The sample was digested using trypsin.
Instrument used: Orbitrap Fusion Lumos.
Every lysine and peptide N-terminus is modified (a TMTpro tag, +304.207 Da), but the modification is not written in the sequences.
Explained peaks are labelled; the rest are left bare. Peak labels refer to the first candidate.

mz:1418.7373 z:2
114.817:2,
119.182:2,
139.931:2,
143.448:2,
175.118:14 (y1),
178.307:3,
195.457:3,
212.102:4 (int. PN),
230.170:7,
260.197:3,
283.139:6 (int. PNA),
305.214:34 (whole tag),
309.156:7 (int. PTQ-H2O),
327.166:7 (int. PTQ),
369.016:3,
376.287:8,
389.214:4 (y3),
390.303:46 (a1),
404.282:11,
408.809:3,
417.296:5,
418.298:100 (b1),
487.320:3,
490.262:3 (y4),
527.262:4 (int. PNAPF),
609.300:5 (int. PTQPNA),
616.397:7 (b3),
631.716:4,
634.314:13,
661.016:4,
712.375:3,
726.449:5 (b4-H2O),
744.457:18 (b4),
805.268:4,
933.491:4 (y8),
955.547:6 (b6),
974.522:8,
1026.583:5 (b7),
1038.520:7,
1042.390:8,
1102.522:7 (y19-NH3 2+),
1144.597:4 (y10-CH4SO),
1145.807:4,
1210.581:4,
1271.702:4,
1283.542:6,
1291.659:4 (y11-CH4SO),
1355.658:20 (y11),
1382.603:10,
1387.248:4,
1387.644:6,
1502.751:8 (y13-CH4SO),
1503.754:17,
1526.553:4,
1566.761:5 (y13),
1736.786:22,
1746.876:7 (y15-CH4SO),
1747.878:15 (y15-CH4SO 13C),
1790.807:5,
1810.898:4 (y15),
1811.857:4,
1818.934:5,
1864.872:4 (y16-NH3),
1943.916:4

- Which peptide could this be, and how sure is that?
  IPTQPNAPFPNFM[Oxidation]QTIQTTVDR, very high, 99%

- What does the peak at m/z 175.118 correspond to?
  The ion observed at m/z 175.118 is y1. It represents the last residue (R), charge 1+.

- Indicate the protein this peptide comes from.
  Laminin subunit alpha-3 (Lama3, Q61789), residues 2607 to 2628.

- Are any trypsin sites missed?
  The peptide contains none.